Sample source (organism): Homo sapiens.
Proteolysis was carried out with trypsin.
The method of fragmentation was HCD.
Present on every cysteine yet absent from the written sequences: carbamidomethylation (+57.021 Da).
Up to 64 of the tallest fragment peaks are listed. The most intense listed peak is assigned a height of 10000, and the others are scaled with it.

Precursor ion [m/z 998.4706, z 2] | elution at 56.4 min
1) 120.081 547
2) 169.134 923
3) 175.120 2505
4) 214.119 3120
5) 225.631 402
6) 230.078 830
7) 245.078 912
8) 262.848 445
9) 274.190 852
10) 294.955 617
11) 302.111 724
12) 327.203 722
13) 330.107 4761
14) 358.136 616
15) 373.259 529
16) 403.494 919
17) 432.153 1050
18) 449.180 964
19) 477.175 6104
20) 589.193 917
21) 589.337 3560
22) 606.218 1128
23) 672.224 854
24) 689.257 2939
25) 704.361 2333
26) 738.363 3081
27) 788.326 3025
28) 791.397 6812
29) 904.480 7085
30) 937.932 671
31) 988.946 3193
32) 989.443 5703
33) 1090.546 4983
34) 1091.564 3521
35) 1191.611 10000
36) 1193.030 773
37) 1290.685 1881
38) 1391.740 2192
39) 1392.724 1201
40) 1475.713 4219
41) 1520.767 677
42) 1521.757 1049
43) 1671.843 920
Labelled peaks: 175.12 [y1 +R] | 274.19 [y2 +V] | 373.26 [y3 +V] | 589.34 [y5 +SE] | 704.36 [y6 +D] | 791.40 [y7 +S] | 904.48 [y8 +L] | 1090.55 [y9 +W] | 1191.61 [y10 +T] | 1290.69 [y11 +V] | 1391.74 [y12 +T] | 1520.77 [y13 +E] | 689.26 [b6-NH3] | 788.33 [b7-NH3] | 230.08 [DN internal] | 120.08 [imm(F)]
Sequences that fit: {"[+42.0106]-GDNFETVTWLSDSEVVR": 0.99}
Modifications: acetylation on the N-terminus
Monoisotopic mass: 1994.9222 Da
Error: +2.3 ppm
Share of listed intensity explained: 51%
Bond coverage: 12 of 16
Taxon: Homo sapiens
Neutral mass: 1994.927 Da
Order not fixed by the main ion series: G1-F4, S13-E14